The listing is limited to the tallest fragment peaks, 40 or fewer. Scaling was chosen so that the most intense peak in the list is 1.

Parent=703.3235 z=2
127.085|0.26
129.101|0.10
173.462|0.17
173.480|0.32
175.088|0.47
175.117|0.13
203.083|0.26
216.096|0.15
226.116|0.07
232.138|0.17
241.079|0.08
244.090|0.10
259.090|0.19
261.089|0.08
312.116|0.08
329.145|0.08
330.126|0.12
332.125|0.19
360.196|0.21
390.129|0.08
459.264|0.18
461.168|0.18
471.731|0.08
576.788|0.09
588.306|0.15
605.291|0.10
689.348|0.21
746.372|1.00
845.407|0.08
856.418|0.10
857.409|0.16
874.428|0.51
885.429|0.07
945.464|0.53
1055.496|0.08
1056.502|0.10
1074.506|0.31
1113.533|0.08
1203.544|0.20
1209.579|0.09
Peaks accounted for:
175.117	y1
232.138	y2
360.196	y3
459.264	y4
588.306	y5
689.348	y6
746.372	y7
874.428	y8
945.464	y9
1074.506	y10
1203.544	y11
203.083	b2
332.125	b3
461.168	b4
856.418	y8-H2O
857.409	y8-NH3
1056.502	y10-H2O
175.088	a2
241.079	internal EE-H2O
259.090	internal EE
261.089	internal ME
312.116	internal EEA-H2O
329.145	internal EAQ
330.126	internal EEA
390.129	internal MEE
Top hit: AMEEAQGTEVQGR [firm]
Mass error: +1.5 ppm | Explained intensity: 76% | Bond coverage: 11 of 12

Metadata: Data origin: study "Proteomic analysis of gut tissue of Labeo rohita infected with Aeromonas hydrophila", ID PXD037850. Origin (species): Labeo rohita. Sample details: material: intestine tissue; treatment: vehicle (PBS injection); time: 48 hours post infection. Enzymatic digestion was performed using trypsin. Acquisition: HCD on Orbitrap Fusion.